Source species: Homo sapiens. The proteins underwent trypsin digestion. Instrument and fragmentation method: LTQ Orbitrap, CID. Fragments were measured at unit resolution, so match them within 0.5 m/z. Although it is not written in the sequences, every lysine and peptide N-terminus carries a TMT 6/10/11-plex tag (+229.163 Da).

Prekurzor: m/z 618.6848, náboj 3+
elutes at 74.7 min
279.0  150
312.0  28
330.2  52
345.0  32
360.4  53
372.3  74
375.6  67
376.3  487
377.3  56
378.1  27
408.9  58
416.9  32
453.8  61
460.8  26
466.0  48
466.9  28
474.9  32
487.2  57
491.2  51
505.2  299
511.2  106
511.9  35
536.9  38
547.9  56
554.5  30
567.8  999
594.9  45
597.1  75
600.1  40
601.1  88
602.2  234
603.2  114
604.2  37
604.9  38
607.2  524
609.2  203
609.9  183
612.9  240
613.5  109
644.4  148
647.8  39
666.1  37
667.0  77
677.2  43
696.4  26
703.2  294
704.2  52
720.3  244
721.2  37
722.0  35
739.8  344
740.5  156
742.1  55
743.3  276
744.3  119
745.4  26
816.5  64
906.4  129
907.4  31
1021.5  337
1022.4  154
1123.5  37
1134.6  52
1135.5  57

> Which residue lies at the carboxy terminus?
Lysine, i.e. K.

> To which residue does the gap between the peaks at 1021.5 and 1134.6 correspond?
A gap of 113.1 fits leucine or isoleucine (L/I), residue mass 113.1.

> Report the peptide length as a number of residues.
Number of residues: 12.

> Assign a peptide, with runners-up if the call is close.
GIMLVYDITNEK
ID confidence: 0.99

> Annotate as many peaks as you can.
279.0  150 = unknown
312.0  28 = unknown
330.2  52 = unknown
345.0  32 = unknown
360.4  53 = unknown
372.3  74 = unknown
375.6  67 = unknown
376.3  487 = y1
377.3  56 = y1 iso1
378.1  27 = unknown
408.9  58 = unknown
416.9  32 = unknown
453.8  61 = b6^2
460.8  26 = unknown
466.0  48 = unknown
466.9  28 = unknown
474.9  32 = unknown
487.2  57 = y2-H2O
491.2  51 = unknown
505.2  299 = y2
511.2  106 = b7^2
511.9  35 = unknown
536.9  38 = unknown
547.9  56 = unknown
554.5  30 = unknown
567.8  999 = b8^2
594.9  45 = unknown
597.1  75 = unknown
600.1  40 = unknown
601.1  88 = unknown
602.2  234 = y3-NH3
603.2  114 = y3-NH3 iso1
604.2  37 = unknown
604.9  38 = unknown
607.2  524 = unknown
609.2  203 = b9-H2O^2
609.9  183 = unknown
612.9  240 = precursor-H2O^3
613.5  109 = unknown
644.4  148 = b4
647.8  39 = unknown
666.1  37 = unknown
667.0  77 = unknown
677.2  43 = unknown
696.4  26 = unknown
703.2  294 = y4-NH3
704.2  52 = y4-NH3 iso1
720.3  244 = y4
721.2  37 = y4 iso1
722.0  35 = unknown
739.8  344 = b11^2
740.5  156 = unknown
742.1  55 = unknown
743.3  276 = b5
744.3  119 = b5 iso1
745.4  26 = unknown
816.5  64 = unknown
906.4  129 = b6
907.4  31 = b6 iso1
1021.5  337 = b7
1022.4  154 = b7 iso1
1123.5  37 = unknown
1134.6  52 = b8
1135.5  57 = unknown

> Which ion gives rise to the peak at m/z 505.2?
Ion y2 is the peak at m/z 505.2: the last 2 residues (EK), charge 1+.

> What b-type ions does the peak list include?
b4, b5, b6, b7, b8 and b11.

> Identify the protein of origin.
Ras-related protein Rab-8A (RAB8A, P61006), residues 83 to 94 (other genes whose proteins hold it: 1).